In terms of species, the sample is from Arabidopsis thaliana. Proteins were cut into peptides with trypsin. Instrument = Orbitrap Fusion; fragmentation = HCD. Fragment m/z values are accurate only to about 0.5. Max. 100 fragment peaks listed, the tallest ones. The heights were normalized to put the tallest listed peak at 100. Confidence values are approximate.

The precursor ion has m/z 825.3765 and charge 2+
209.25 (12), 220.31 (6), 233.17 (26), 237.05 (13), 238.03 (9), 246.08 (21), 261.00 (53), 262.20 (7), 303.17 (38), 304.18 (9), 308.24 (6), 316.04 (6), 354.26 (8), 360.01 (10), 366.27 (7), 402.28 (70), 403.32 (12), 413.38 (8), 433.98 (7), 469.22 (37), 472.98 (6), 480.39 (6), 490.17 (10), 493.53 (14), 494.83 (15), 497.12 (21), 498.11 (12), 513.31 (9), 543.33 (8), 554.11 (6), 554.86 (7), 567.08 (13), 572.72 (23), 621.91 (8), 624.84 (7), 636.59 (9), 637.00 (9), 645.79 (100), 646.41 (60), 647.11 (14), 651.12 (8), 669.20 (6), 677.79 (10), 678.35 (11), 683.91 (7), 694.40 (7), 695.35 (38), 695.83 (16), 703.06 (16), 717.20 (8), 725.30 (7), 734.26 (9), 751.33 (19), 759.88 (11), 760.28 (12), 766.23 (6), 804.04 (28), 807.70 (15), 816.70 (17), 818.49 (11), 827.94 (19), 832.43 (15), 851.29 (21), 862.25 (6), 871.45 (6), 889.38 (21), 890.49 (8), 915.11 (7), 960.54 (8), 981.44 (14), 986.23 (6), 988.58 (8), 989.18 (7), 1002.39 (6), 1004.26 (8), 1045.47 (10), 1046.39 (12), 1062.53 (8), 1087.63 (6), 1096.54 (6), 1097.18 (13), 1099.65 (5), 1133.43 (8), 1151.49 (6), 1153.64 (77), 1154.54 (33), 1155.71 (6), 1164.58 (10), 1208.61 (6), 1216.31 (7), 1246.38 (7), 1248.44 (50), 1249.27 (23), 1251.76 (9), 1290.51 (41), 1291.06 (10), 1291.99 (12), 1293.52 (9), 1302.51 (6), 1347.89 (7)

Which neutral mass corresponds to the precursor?
The neutral mass is 1648.738 Da, from (m/z − 1.00728) × 2.

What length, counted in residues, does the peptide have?
It contains 15 residues.

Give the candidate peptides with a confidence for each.
MEVHGDYTAEDVGVK (0.99)

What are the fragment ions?
y2 = 246.08, y3 = 303.17, y4 = 402.28, y6 = 646.41, y7 = 717.20, y8 = 818.49, y9 = 981.44, y10 = 1096.54, y11 = 1153.64, y12 = 1290.51, y12^2 = 645.79, y13^2 = 695.35, y14^2 = 759.88, b2 = 261.00, b3 = 360.01, b4 = 497.12, b5 = 554.11, b6 = 669.20, b7 = 832.43, b9 = 1004.26, b10 = 1133.43, b11 = 1248.44, b6-H2O = 651.12, b9-H2O = 986.23, a2 = 233.17, a4 = 469.22, y4 13C = 403.32, y11 13C = 1154.54, b11 13C = 1249.27

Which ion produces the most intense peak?
m/z 645.79 is labelled y12^2, which refers to the last 12 residues (HGDYTAEDVGVK), charge 2+.

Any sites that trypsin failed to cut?
None present.

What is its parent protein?
Small ribosomal subunit protein eS1y (RPS3AB, Q42262), residues 229 to 243; it is shared, with other genes numbering 1.

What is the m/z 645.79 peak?
The ion observed at m/z 645.79 is y12^2. It represents the last 12 residues (HGDYTAEDVGVK), charge 2+.